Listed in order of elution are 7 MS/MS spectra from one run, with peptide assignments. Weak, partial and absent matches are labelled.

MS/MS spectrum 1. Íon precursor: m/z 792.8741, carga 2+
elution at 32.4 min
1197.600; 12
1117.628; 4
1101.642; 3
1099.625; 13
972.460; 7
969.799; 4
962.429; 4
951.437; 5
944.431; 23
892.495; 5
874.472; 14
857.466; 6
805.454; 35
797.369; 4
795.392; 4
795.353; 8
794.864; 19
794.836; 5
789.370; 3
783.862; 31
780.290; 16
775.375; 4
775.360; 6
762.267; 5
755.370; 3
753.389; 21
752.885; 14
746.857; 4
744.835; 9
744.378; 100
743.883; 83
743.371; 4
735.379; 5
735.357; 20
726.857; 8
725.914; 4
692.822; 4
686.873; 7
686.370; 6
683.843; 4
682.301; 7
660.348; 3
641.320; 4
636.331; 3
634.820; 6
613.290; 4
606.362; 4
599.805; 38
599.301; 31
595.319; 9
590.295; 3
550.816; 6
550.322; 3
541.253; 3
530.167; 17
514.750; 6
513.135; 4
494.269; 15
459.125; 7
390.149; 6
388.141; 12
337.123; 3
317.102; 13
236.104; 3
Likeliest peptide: DSNAPKS(+79.97)PLTGYVR [99%]
Mods: phosphorylation on S7
Intensity explained: 62%
Organism: Homo sapiens
Order not fixed by the main ion series: S2-N3, P5-K6, P8-L9, G11-R14
Ion assignments:
1197.600; 12 y10
1117.628; 4 none
1101.642; 3 none
1099.625; 13 y10-H3PO4
972.460; 7 y8
969.799; 4 none
962.429; 4 none
951.437; 5 none
944.431; 23 none
892.495; 5 none
874.472; 14 y8-H3PO4
857.466; 6 none
805.454; 35 y7
797.369; 4 none
795.392; 4 none
795.353; 8 none
794.864; 19 none
794.836; 5 none
789.370; 3 none
783.862; 31 prec-H2O++
780.290; 16 b7
775.375; 4 none
775.360; 6 none
762.267; 5 none
755.370; 3 none
753.389; 21 none
752.885; 14 none
746.857; 4 none
744.835; 9 none
744.378; 100 prec-H3PO4++ isotope
743.883; 83 prec-H3PO4++
743.371; 4 none
735.379; 5 none
735.357; 20 y13++
726.857; 8 none
725.914; 4 none
692.822; 4 none
686.873; 7 y13-H3PO4++ isotope
686.370; 6 y13-H3PO4++
683.843; 4 none
682.301; 7 none
660.348; 3 none
641.320; 4 none
636.331; 3 none
634.820; 6 y11++
613.290; 4 b6
606.362; 4 none
599.805; 38 y10++ isotope
599.301; 31 y10++
595.319; 9 y5
590.295; 3 y10-H2O++
550.816; 6 none
550.322; 3 none
541.253; 3 none
530.167; 17 none
514.750; 6 none
513.135; 4 none
494.269; 15 y4
459.125; 7 none
390.149; 6 none
388.141; 12 b4
337.123; 3 none
317.102; 13 none
236.104; 3 none

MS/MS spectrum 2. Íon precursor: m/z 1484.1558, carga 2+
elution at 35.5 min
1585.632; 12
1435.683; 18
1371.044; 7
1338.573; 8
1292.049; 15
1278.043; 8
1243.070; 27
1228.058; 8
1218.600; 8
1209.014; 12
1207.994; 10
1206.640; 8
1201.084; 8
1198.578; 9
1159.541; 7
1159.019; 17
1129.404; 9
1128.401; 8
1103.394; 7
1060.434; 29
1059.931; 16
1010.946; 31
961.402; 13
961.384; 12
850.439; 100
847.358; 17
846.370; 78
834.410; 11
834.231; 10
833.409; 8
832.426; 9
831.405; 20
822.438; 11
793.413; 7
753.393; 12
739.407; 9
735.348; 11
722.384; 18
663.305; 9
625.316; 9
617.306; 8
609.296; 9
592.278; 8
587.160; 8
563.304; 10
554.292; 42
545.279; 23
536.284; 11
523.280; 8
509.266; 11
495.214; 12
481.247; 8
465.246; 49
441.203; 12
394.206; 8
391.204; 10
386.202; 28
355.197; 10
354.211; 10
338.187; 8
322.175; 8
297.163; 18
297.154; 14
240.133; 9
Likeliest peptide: GSLQPAPAQPPGDPAAQASVS(+79.97)NGEDAGGGAGR [30%] / GSLQPAPAQPPGDPAAQAS(+79.97)VSNGEDAGGGAGR [30%]
Ion assignments for the leading candidate:
1585.632; 12 none
1435.683; 18 none
1371.044; 7 none
1338.573; 8 none
1292.049; 15 none
1278.043; 8 none
1243.070; 27 none
1228.058; 8 none
1218.600; 8 none
1209.014; 12 none
1207.994; 10 none
1206.640; 8 none
1201.084; 8 none
1198.578; 9 b13-H2O
1159.541; 7 none
1159.019; 17 none
1129.404; 9 none
1128.401; 8 none
1103.394; 7 none
1060.434; 29 none
1059.931; 16 none
1010.946; 31 none
961.402; 13 none
961.384; 12 none
850.439; 100 b9
847.358; 17 none
846.370; 78 y10
834.410; 11 none
834.231; 10 none
833.409; 8 b9-NH3
832.426; 9 b9-H2O
831.405; 20 none
822.438; 11 none
793.413; 7 none
753.393; 12 none
739.407; 9 none
735.348; 11 none
722.384; 18 b8
663.305; 9 none
625.316; 9 none
617.306; 8 none
609.296; 9 none
592.278; 8 none
587.160; 8 none
563.304; 10 none
554.292; 42 b6
545.279; 23 y7
536.284; 11 b6-H2O
523.280; 8 none
509.266; 11 none
495.214; 12 none
481.247; 8 none
465.246; 49 b5-H2O
441.203; 12 none
394.206; 8 int(QPAP)
391.204; 10 none
386.202; 28 b4
355.197; 10 none
354.211; 10 none
338.187; 8 none
322.175; 8 none
297.163; 18 none
297.154; 14 int(QPA)
240.133; 9 b3-H2O

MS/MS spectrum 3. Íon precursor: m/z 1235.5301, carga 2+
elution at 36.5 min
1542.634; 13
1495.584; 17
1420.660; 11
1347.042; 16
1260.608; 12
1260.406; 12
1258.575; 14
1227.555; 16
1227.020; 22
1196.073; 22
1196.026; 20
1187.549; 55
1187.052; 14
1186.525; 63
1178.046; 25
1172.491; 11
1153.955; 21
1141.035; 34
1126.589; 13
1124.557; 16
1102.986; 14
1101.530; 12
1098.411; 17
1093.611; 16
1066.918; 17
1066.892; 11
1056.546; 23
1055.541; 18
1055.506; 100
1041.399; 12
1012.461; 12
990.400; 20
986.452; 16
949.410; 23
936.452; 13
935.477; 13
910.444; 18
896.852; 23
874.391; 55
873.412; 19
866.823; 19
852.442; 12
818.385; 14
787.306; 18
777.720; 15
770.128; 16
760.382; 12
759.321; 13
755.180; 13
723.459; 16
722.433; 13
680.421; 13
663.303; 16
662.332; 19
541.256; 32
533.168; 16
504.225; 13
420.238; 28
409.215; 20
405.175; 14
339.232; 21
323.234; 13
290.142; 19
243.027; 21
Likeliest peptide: KPLPTAAAQC(+57.02)S(+79.97)FEDPDSAVDDR [45%] / KPLPT(+79.97)AAAQC(+57.02)SFEDPDSAVDDR [10%]
Ion assignments for the leading candidate:
1542.634; 13 none
1495.584; 17 none
1420.660; 11 none
1347.042; 16 none
1260.608; 12 none
1260.406; 12 none
1258.575; 14 none
1227.555; 16 none
1227.020; 22 prec-NH3++
1196.073; 22 none
1196.026; 20 none
1187.549; 55 b11-H2O
1187.052; 14 none
1186.525; 63 prec-H3PO4++
1178.046; 25 none
1172.491; 11 none
1153.955; 21 none
1141.035; 34 none
1126.589; 13 none
1124.557; 16 none
1102.986; 14 none
1101.530; 12 none
1098.411; 17 none
1093.611; 16 none
1066.918; 17 none
1066.892; 11 none
1056.546; 23 none
1055.541; 18 none
1055.506; 100 none
1041.399; 12 none
1012.461; 12 none
990.400; 20 none
986.452; 16 none
949.410; 23 none
936.452; 13 none
935.477; 13 none
910.444; 18 none
896.852; 23 none
874.391; 55 y8
873.412; 19 none
866.823; 19 none
852.442; 12 none
818.385; 14 none
787.306; 18 none
777.720; 15 none
770.128; 16 none
760.382; 12 none
759.321; 13 y7-H2O
755.180; 13 none
723.459; 16 none
722.433; 13 none
680.421; 13 none
663.303; 16 none
662.332; 19 none
541.256; 32 none
533.168; 16 none
504.225; 13 none
420.238; 28 none
409.215; 20 none
405.175; 14 y3
339.232; 21 none
323.234; 13 none
290.142; 19 y2
243.027; 21 none

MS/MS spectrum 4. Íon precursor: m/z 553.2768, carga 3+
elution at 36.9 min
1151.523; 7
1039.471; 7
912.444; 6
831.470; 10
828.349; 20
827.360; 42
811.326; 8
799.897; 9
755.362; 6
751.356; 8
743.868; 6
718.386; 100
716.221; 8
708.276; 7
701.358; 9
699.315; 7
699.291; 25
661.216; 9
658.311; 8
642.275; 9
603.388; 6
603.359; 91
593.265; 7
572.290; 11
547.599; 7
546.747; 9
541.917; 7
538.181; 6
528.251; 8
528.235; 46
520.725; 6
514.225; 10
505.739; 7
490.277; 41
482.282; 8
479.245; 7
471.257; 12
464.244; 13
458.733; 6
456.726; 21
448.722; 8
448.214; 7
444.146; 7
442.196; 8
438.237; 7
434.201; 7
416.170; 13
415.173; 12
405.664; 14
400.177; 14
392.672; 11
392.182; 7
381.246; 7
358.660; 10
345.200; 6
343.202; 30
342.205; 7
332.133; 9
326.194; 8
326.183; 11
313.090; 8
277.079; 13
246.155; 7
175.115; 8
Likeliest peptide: RKNY(+79.97)GQLDIFPAR [99%]
Mods: phosphorylation on Y4
Intensity explained: 51%
Organism: Homo sapiens
Order not fixed by the main ion series: K2-Y4, A12-R13
Ion assignments:
1151.523; 7 b9-NH3
1039.471; 7 none
912.444; 6 none
831.470; 10 y7
828.349; 20 none
827.360; 42 b6
811.326; 8 none
799.897; 9 none
755.362; 6 none
751.356; 8 y12++
743.868; 6 none
718.386; 100 y6
716.221; 8 none
708.276; 7 none
701.358; 9 y6-NH3
699.315; 7 none
699.291; 25 b5
661.216; 9 none
658.311; 8 b10++
642.275; 9 b4
603.388; 6 none
603.359; 91 y5
593.265; 7 none
572.290; 11 none
547.599; 7 prec-NH3+++
546.747; 9 none
541.917; 7 none
538.181; 6 none
528.251; 8 none
528.235; 46 b8++
520.725; 6 none
514.225; 10 none
505.739; 7 none
490.277; 41 y4
482.282; 8 none
479.245; 7 none
471.257; 12 y8-H2O++
464.244; 13 none
458.733; 6 none
456.726; 21 none
448.722; 8 none
448.214; 7 none
444.146; 7 none
442.196; 8 none
438.237; 7 none
434.201; 7 none
416.170; 13 none
415.173; 12 none
405.664; 14 b6-NH3++
400.177; 14 none
392.672; 11 none
392.182; 7 none
381.246; 7 none
358.660; 10 none
345.200; 6 none
343.202; 30 none
342.205; 7 none
332.133; 9 none
326.194; 8 none
326.183; 11 y3-NH3
313.090; 8 none
277.079; 13 none
246.155; 7 y2
175.115; 8 none

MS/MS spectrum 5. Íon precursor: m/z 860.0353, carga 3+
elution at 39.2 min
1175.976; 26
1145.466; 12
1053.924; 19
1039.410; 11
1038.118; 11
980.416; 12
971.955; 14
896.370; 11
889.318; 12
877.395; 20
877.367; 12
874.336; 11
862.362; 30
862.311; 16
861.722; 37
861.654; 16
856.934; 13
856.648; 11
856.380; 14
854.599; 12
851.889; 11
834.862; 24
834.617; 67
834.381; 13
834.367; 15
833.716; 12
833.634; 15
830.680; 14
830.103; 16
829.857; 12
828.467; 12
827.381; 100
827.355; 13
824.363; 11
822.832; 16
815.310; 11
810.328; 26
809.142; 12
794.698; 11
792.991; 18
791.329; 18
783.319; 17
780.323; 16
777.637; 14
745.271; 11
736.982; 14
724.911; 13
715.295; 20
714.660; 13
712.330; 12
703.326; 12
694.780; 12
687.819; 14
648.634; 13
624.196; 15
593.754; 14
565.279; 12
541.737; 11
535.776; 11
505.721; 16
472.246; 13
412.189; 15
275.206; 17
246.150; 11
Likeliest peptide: VKDEFSDLSEGDVLS(+79.97)EDENDKK [75%] / VKDEFSDLS(+79.97)EGDVLSEDENDKK [10%]
Organism: Homo sapiens
Ion assignments for the leading candidate:
1175.976; 26 y20++
1145.466; 12 none
1053.924; 19 y18++
1039.410; 11 none
1038.118; 11 none
980.416; 12 y17++
971.955; 14 none
896.370; 11 none
889.318; 12 none
877.395; 20 y7
877.367; 12 none
874.336; 11 none
862.362; 30 none
862.311; 16 none
861.722; 37 none
861.654; 16 none
856.934; 13 none
856.648; 11 none
856.380; 14 none
854.599; 12 none
851.889; 11 none
834.862; 24 none
834.617; 67 none
834.381; 13 none
834.367; 15 none
833.716; 12 none
833.634; 15 none
830.680; 14 none
830.103; 16 none
829.857; 12 none
828.467; 12 none
827.381; 100 prec-H3PO4+++
827.355; 13 none
824.363; 11 none
822.832; 16 y14++
815.310; 11 none
810.328; 26 none
809.142; 12 none
794.698; 11 none
792.991; 18 none
791.329; 18 none
783.319; 17 none
780.323; 16 none
777.637; 14 none
745.271; 11 none
736.982; 14 none
724.911; 13 none
715.295; 20 none
714.660; 13 none
712.330; 12 none
703.326; 12 none
694.780; 12 none
687.819; 14 none
648.634; 13 none
624.196; 15 none
593.754; 14 none
565.279; 12 none
541.737; 11 none
535.776; 11 none
505.721; 16 none
472.246; 13 b4
412.189; 15 none
275.206; 17 y2
246.150; 11 none

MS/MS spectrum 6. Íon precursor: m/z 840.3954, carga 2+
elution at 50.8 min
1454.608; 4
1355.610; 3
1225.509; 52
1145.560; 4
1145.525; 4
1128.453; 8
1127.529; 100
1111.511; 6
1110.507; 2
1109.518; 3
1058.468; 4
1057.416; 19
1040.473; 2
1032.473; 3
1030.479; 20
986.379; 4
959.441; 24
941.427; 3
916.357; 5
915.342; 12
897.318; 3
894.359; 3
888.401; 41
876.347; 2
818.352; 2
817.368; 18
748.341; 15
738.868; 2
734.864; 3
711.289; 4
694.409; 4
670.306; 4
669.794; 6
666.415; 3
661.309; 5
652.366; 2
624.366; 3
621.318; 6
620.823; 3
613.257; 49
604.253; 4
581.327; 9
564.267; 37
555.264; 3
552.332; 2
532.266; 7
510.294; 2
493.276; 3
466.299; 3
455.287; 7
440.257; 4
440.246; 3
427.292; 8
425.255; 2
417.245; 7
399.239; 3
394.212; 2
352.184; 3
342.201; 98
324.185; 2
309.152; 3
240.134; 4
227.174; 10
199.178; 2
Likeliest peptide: LLDLPAAAS(+79.97)SEDIER [98%]
Mods: phosphorylation on S9
Intensity explained: 84%
Organism: Homo sapiens
Order not fixed by the main ion series: I13-R15
Ion assignments:
1454.608; 4 none
1355.610; 3 none
1225.509; 52 y11
1145.560; 4 none
1145.525; 4 none
1128.453; 8 y10
1127.529; 100 y11-H3PO4
1111.511; 6 none
1110.507; 2 none
1109.518; 3 none
1058.468; 4 none
1057.416; 19 y9
1040.473; 2 none
1032.473; 3 none
1030.479; 20 y10-H3PO4
986.379; 4 y8
959.441; 24 y9-H3PO4
941.427; 3 none
916.357; 5 none
915.342; 12 y7
897.318; 3 y7-H2O
894.359; 3 none
888.401; 41 y8-H3PO4
876.347; 2 none
818.352; 2 none
817.368; 18 y7-H3PO4
748.341; 15 y6
738.868; 2 none
734.864; 3 y14-H3PO4++
711.289; 4 none
694.409; 4 b7
670.306; 4 none
669.794; 6 y12++
666.415; 3 a7
661.309; 5 y5
652.366; 2 none
624.366; 3 none
621.318; 6 none
620.823; 3 none
613.257; 49 y11++
604.253; 4 y11-H2O++
581.327; 9 none
564.267; 37 y11-H3PO4++
555.264; 3 none
552.332; 2 b5
532.266; 7 y4
510.294; 2 none
493.276; 3 none
466.299; 3 none
455.287; 7 b4
440.257; 4 none
440.246; 3 none
427.292; 8 a4
425.255; 2 none
417.245; 7 y3
399.239; 3 y3-H2O
394.212; 2 none
352.184; 3 none
342.201; 98 b3
324.185; 2 b3-H2O
309.152; 3 none
240.134; 4 int(PAA)
227.174; 10 b2
199.178; 2 a2

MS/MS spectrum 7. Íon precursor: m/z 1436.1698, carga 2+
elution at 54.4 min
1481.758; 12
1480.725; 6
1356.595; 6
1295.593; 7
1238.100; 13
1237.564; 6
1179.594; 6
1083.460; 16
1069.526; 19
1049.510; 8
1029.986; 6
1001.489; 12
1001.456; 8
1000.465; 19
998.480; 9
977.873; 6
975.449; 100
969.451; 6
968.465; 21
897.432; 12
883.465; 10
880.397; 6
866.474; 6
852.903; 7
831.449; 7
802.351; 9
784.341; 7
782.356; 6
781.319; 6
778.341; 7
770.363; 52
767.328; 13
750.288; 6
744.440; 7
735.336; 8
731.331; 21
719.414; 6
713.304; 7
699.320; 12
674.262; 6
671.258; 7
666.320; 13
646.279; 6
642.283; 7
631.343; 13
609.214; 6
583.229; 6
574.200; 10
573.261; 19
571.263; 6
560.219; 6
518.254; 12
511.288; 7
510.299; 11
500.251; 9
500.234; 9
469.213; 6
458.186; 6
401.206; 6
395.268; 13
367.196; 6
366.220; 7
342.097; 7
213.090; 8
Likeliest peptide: WIPLSSDAQAPLAQPES(+79.97)PTASAGDEPR [90%]
Mods: phosphorylation on S17
Intensity explained: 17%
Organism: Homo sapiens
Order not fixed by the main ion series: W1-L4, S5-A8, P11-S17, P18-A20, S21-A22, G23-R27
Ion assignments:
1481.758; 12 none
1480.725; 6 none
1356.595; 6 none
1295.593; 7 y13-H3PO4
1238.100; 13 none
1237.564; 6 none
1179.594; 6 none
1083.460; 16 none
1069.526; 19 b10
1049.510; 8 none
1029.986; 6 none
1001.489; 12 none
1001.456; 8 y19++
1000.465; 19 y10
998.480; 9 b9
977.873; 6 none
975.449; 100 none
969.451; 6 none
968.465; 21 none
897.432; 12 none
883.465; 10 none
880.397; 6 none
866.474; 6 none
852.903; 7 y17-H3PO4++
831.449; 7 none
802.351; 9 none
784.341; 7 none
782.356; 6 none
781.319; 6 none
778.341; 7 none
770.363; 52 none
767.328; 13 none
750.288; 6 none
744.440; 7 none
735.336; 8 none
731.331; 21 y7
719.414; 6 none
713.304; 7 none
699.320; 12 none
674.262; 6 none
671.258; 7 none
666.320; 13 none
646.279; 6 none
642.283; 7 none
631.343; 13 none
609.214; 6 none
583.229; 6 none
574.200; 10 none
573.261; 19 y5
571.263; 6 none
560.219; 6 none
518.254; 12 none
511.288; 7 none
510.299; 11 b4
500.251; 9 none
500.234; 9 none
469.213; 6 none
458.186; 6 none
401.206; 6 none
395.268; 13 none
367.196; 6 none
366.220; 7 none
342.097; 7 none
213.090; 8 none

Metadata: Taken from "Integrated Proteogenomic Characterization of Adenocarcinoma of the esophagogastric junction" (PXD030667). The sample material stems from Homo sapiens. Tissue ground in liquid nitrogen, Triton X-100 lysis, TCA precipitation, trypsin digestion; IMAC phosphopeptide enrichment for phosphoproteome; nanoElute nanoLC on 25 cm C18 column, timsTOF Pro in PASEF mode. Enzyme: trypsin.